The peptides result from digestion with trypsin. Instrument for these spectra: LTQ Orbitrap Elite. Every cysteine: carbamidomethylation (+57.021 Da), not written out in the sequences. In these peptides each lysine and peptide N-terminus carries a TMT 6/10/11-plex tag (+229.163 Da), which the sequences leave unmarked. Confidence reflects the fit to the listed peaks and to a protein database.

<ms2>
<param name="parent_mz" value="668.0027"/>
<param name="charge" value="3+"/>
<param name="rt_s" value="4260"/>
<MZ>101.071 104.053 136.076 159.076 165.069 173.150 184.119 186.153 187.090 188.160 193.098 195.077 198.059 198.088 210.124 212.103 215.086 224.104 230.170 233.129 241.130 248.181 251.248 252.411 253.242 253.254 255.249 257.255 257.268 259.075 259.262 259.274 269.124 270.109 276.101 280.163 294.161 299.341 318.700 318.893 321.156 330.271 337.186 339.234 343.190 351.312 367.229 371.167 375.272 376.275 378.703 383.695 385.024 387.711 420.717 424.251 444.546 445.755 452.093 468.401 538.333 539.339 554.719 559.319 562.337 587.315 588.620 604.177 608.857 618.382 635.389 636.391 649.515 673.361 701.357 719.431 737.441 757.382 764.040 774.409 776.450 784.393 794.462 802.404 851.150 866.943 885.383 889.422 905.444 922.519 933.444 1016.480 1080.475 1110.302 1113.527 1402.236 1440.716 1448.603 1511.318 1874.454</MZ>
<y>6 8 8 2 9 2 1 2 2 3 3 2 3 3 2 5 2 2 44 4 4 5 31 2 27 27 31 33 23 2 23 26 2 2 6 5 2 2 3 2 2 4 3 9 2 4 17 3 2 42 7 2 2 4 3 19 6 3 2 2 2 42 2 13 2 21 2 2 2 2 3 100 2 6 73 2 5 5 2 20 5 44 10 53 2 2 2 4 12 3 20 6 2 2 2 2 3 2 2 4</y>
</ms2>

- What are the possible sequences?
  HGYNTMM[Oxidation]QGTPYK
Confidence: 0.98

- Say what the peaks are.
  y1 +K (376.275); y2 +Y (539.339); y3 +P (636.391); y3++ (318.700); y4 +T (737.441); y5 +G (794.462); y6 +Q (922.519); b1 +H (367.229); b1++ (184.119); b2 +G (424.251); b3 +Y (587.315); b3++ (294.161); b4 +N (701.357); b5 +T (802.404); b6 +M (933.444); b7 +M[Oxidation] (1080.475); y3-H2O (618.382); y4-H2O (719.431); y5-H2O (776.450); b5-H2O (784.393); b7-CH4SO (1016.480); a1 (339.234); a3 (559.319); a4 (673.361); a5 (774.409); a6 (905.444); internal-GT (159.076); internal-M[Oxidation]Q (276.101); immonium Q (101.071); immonium M (104.053); immonium Y (136.076); intact tag (230.170)

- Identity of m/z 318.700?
  The signal at m/z 318.700 corresponds to y3++, namely the last 3 residues (PYK), charge 2+.

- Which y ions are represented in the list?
  y1, y2, y3, y4, y5 and y6.

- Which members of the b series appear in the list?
  b1, b2, b3, b4, b5, b6 and b7.

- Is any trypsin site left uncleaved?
  No.